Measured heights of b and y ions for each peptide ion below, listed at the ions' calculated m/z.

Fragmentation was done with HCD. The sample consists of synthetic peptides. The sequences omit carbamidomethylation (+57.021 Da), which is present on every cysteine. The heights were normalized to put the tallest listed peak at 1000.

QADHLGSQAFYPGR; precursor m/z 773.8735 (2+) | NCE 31
(175.12, 137) (y1)
(329.19, 416) (y3)
(452.19, 133) (b4)
(492.26, 159) (y4)
(565.27, 68) (b5)
(616.81, 206) (y11++)
(639.32, 70) (y5)
(674.33, 72) (y12++)
(710.36, 212) (y6)
(838.42, 48) (y7)
(925.45, 131) (y8)
(982.47, 1000) (y9)
(1095.56, 508) (y10)
(1232.62, 46) (y11)

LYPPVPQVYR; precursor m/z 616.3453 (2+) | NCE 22
(175.12, 1) (y1)
(277.15, 29) (b2)
(374.21, 4) (b3)
(429.75, 4) (y7++)
(478.27, 1000) (y8++)
(559.80, 7) (y9++)
(570.33, 2) (b5)
(662.36, 12) (y5)
(761.43, 1) (y6)
(858.48, 29) (y7)
(955.54, 61) (y8)

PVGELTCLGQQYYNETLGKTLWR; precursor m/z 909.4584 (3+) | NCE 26
(175.12, 236) (y1)
(197.13, 701) (b2)
(254.15, 244) (b3)
(361.20, 163) (y2)
(383.19, 651) (b4)
(487.79, 124) (y8++)
(496.28, 333) (b5)
(575.33, 333) (y4)
(597.32, 268) (b6)
(609.34, 161) (y10++)
(690.87, 170) (y11++)
(703.42, 96) (y5)
(757.35, 198) (b7)
(760.45, 467) (y6)
(772.40, 204) (y12++)
(836.43, 257) (y13++)
(870.44, 265) (b8)
(873.53, 167) (y7)
(900.46, 516) (y14++)
(927.46, 105) (b9)
(928.97, 811) (y15++)
(974.58, 170) (y8)
(985.51, 329) (y16++)
(1055.52, 164) (b10)
(1065.53, 574) (y17++)
(1103.62, 151) (y9)
(1116.05, 660) (y18++)
(1172.59, 415) (y19++)
(1183.58, 194) (b11)
(1183.59, 194) (b21++)
(1217.66, 190) (y10)
(1265.62, 1000) (y21++)
(1315.16, 146) (y22++)
(1380.73, 165) (y11)

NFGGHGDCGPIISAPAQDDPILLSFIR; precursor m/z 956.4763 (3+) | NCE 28
(175.12, 56) (y1)
(262.12, 27) (b2)
(288.20, 19) (y2)
(435.27, 48) (y3)
(451.66, 23) (b9++)
(479.81, 45) (y8++)
(500.19, 121) (b10++)
(513.22, 21) (b5)
(522.30, 219) (y4)
(556.73, 288) (b11++)
(613.27, 159) (b12++)
(635.39, 128) (y5)
(656.79, 98) (b13++)
(658.86, 21) (y11++)
(685.27, 51) (b7)
(692.31, 48) (b14++)
(742.91, 1000) (y13++)
(748.47, 119) (y6)
(778.43, 163) (y14++)
(845.30, 35) (b8)
(902.32, 132) (b9)
(958.61, 423) (y8)
(1073.64, 140) (y9)
(1112.46, 296) (b11)
(1188.66, 175) (y10)
(1225.54, 190) (b12)
(1312.57, 111) (b13)
(1316.72, 127) (y11)
(1383.61, 360) (b14)
(1387.76, 116) (y12)
(1484.81, 737) (y13)
(1551.70, 26) (b16)
(1555.85, 32) (y14)
(1642.88, 77) (y15)

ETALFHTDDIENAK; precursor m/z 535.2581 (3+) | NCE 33
(147.11, 372) (y1)
(231.10, 95) (b2)
(332.19, 220) (y3)
(521.74, 1000) (y9++)
(574.32, 217) (y5)
(595.28, 807) (y10++)
(651.82, 369) (y11++)
(687.34, 443) (y12++)
(689.35, 206) (y6)
(729.33, 89) (b13++)
(804.37, 176) (y7)
(905.42, 578) (y8)
(1042.48, 199) (y9)

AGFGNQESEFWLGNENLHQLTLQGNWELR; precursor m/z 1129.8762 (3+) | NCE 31
(175.12, 426) (y1)
(276.13, 122) (b3)
(288.20, 539) (y2)
(333.16, 114) (b4)
(417.25, 173) (y3)
(447.20, 402) (b5)
(575.26, 240) (b6)
(603.32, 174) (y4)
(704.30, 139) (b7)
(717.37, 166) (y5)
(747.89, 291) (y12++)
(774.39, 796) (y6)
(791.33, 37) (b8)
(804.44, 27) (y13++)
(861.46, 77) (y14++)
(902.45, 707) (y7)
(920.37, 96) (b9)
(925.98, 48) (y15++)
(983.00, 162) (y16++)
(1011.51, 896) (y17++)
(1015.53, 572) (y8)
(1067.44, 35) (b10)
(1068.05, 585) (y18++)
(1116.58, 1000) (y9)
(1229.66, 848) (y10)
(1234.63, 303) (y20++)
(1253.52, 31) (b11)
(1299.15, 117) (y21++)
(1342.66, 179) (y22++)
(1357.72, 789) (y11)
(1494.78, 483) (y12)
(1607.87, 89) (y13)
(1721.91, 34) (y14)

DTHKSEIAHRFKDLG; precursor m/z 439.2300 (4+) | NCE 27
(189.12, 82) (y2)
(217.08, 98) (b2)
(241.62, 28) (b4++)
(349.66, 62) (b6++)
(352.87, 27) (y9+++)
(354.14, 42) (b3)
(368.21, 14) (y6++)
(424.89, 49) (y11+++)
(436.74, 162) (y7++)
(467.59, 91) (y12+++)
(472.26, 481) (y8++)
(482.24, 69) (b4)
(484.26, 124) (b12+++)
(513.28, 1000) (y13+++)
(522.60, 269) (b13+++)
(528.80, 278) (y9++)
(546.96, 106) (y14+++)
(560.29, 71) (b14+++)
(579.31, 26) (y5)
(593.32, 57) (y10++)
(636.84, 169) (y11++)
(698.31, 39) (b6)
(700.89, 62) (y12++)

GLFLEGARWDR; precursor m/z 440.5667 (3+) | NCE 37
(171.11, 193) (b2)
(175.12, 1000) (y1)
(290.15, 87) (y2)
(316.67, 16) (y4++)
(352.19, 19) (y5++)
(380.70, 689) (y6++)
(445.22, 536) (y7++)
(476.23, 249) (y3)
(501.76, 782) (y8++)
(575.29, 962) (y9++)

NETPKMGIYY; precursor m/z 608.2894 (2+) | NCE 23
(182.08, 563) (y1)
(244.09, 383) (b2)
(345.14, 495) (b3)
(345.14, 495) (y2)
(436.22, 43) (b8++)
(436.22, 43) (y7++)
(486.75, 62) (y8++)
(871.43, 1000) (b8)
(871.44, 1000) (y7)
(972.49, 371) (y8)
(1034.50, 244) (b9)

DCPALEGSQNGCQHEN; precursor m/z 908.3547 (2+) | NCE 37
(133.06, 578) (y1)
(276.06, 1000) (b2)
(373.12, 224) (b3)
(399.16, 540) (y3)
(444.15, 384) (b4)
(527.22, 97) (y4)
(744.27, 259) (y6)
(1073.41, 114) (y9)
(1130.43, 247) (y10)
(1259.47, 110) (y11)

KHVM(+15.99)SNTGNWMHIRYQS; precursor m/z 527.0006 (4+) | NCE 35
(106.05, 297) (y1)
(234.11, 51) (y2)
(256.64, 45) (b4++)
(266.16, 179) (b2)
(357.17, 89) (b6++)
(365.23, 260) (b3)
(397.17, 41) (y3)
(402.21, 295) (y6++)
(467.73, 97) (y7++)
(493.23, 81) (b9++)
(512.26, 119) (b4)
(553.27, 541) (y4)
(560.77, 167) (y8++)
(570.28, 44) (b14+++)
(599.30, 107) (b5)
(617.79, 144) (y9++)
(646.30, 516) (y10++)
(666.36, 641) (y5)
(696.83, 299) (y11++)
(713.34, 73) (b6)
(803.42, 1000) (y6)
(934.46, 277) (y7)
(985.45, 65) (b9)
(1120.54, 90) (y8)

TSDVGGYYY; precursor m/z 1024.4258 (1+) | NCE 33
(182.08, 78) (y1)
(189.09, 112) (b2)
(304.11, 1000) (b3)
(345.14, 921) (y2)
(403.18, 135) (b4)
(460.20, 117) (b5)
(508.21, 30) (y3)
(517.23, 238) (b6)
(680.29, 310) (b7)
(843.35, 53) (b8)

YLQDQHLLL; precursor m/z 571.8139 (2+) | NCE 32
(132.10, 281) (y1)
(245.19, 426) (y2)
(277.15, 1000) (b2)
(393.18, 423) (b6++)
(405.21, 142) (b3)
(433.74, 75) (y7++)
(449.72, 207) (b7++)
(490.28, 81) (y8++)
(495.33, 402) (y4)
(520.24, 51) (b4)
(623.39, 176) (y5)
(648.30, 122) (b5)
(738.41, 506) (y6)
(785.36, 774) (b6)
(866.47, 937) (y7)
(898.44, 492) (b7)
(979.56, 351) (y8)
(1011.53, 123) (b8)